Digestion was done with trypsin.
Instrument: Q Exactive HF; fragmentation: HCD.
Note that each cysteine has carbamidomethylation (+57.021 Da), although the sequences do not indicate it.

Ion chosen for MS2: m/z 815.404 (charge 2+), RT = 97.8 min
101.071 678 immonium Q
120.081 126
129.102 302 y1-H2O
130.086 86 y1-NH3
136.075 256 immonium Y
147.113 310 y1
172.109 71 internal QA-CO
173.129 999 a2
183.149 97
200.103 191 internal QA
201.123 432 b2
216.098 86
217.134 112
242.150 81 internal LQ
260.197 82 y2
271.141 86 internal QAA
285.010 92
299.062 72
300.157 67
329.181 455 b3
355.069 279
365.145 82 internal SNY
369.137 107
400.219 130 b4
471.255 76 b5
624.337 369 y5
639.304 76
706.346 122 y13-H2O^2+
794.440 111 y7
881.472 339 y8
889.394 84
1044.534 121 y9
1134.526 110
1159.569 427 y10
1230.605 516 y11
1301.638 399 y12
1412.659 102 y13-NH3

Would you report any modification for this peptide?
Nope.

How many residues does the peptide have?
A total of 15 residues.

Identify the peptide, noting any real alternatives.
- SLQAADYSAVSNYIK 0.90

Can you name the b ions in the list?
b2, b3, b4 and b5.

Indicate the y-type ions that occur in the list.
y1, y2, y5, y7, y8, y9, y10, y11 and y12.

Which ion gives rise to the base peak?
m/z 173.129 is assigned as a2, that is, the first 2 residues (SL), charge 1+, minus CO.

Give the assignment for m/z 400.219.
The peak at m/z 400.219 is assigned to b4, which represents the first 4 residues (SLQA), charge 1+.